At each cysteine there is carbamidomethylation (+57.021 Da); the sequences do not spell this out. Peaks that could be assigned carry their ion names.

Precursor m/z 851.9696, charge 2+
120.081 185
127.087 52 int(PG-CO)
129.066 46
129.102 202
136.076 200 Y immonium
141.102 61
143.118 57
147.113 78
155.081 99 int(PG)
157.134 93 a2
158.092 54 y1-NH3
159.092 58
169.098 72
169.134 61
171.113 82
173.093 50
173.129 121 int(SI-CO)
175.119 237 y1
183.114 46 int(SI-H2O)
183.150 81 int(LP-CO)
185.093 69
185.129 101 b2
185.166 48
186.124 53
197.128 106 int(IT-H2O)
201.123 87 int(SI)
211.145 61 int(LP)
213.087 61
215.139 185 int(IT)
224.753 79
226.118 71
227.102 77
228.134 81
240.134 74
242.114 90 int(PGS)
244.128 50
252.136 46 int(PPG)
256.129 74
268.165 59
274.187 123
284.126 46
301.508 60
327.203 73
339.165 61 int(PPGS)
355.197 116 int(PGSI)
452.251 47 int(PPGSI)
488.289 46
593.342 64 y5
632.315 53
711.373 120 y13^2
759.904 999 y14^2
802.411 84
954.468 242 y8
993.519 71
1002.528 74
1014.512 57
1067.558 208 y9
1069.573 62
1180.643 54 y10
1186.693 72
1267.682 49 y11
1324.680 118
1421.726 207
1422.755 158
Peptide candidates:
* ALPPGSIITMEYVVGR: secure
Molecular formula: C77H127N19O22S | Theoretical neutral mass: 1701.9124 Da

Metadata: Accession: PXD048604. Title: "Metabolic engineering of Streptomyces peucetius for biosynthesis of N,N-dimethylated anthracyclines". The sample originates from Streptomyces peucetius subsp. caesius. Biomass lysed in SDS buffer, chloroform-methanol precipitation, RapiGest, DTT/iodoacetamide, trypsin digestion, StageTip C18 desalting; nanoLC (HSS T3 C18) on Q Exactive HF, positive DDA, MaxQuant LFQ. Peptides were produced with trypsin as the protease. Spectra were acquired by HCD fragmentation; the instrument was Q Exactive HF.